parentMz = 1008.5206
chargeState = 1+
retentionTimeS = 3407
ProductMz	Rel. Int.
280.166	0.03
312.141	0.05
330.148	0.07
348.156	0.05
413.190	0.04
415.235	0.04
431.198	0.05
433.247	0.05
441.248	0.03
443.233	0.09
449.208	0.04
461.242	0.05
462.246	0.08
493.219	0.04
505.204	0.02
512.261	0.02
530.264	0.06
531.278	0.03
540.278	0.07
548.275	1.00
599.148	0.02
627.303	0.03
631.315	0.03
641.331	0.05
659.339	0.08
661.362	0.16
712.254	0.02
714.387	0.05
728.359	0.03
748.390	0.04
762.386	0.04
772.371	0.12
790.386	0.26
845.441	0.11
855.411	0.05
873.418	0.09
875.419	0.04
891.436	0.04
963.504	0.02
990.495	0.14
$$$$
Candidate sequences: {"YPSLPTMTV": "99%"}
Mods: none; Chemical formula: C46H73N9O14S; Calculated mass: 1007.4998 Da; Precursor error: +13.4 ppm; Backbone bonds with an ion: 7 of 8; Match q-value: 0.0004; Protein match: Immunoglobulin-binding protein 1 (IGBP1, P78318); Residues: 259-267; Neutral mass: 1007.513 Da
Ion assignments: 548.275 -> y5; 661.362 -> y6; 748.390 -> y7; 845.441 -> y8; 348.156 -> b3; 461.242 -> b4; 659.339 -> b6; 790.386 -> b7; 891.436 -> b8; 530.264 -> y5-H2O; 443.233 -> b4-H2O; 540.278 -> b5-H2O; 641.331 -> b6-H2O; 772.371 -> b7-H2O; 873.418 -> b8-H2O; 433.247 -> a4; 762.386 -> a7; 990.495 -> precursor-H2O; 312.141 -> PTM-H2O internal; 330.148 -> PTM internal; 431.198 -> PTMT internal

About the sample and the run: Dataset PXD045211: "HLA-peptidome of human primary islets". The biological source of the sample is Homo sapiens. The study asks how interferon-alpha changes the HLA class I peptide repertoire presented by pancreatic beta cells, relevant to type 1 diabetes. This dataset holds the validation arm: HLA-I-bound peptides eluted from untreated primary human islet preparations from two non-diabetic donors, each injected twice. Sample conditions: material: pancreatic islets; clinical group: non-diabetic donor; treatment: none (untreated); extract: HLA class I-bound peptides (W6/32 immunoprecipitation). No protease step here; the peptides were measured undigested. Note that the instrument was timsTOF SCP.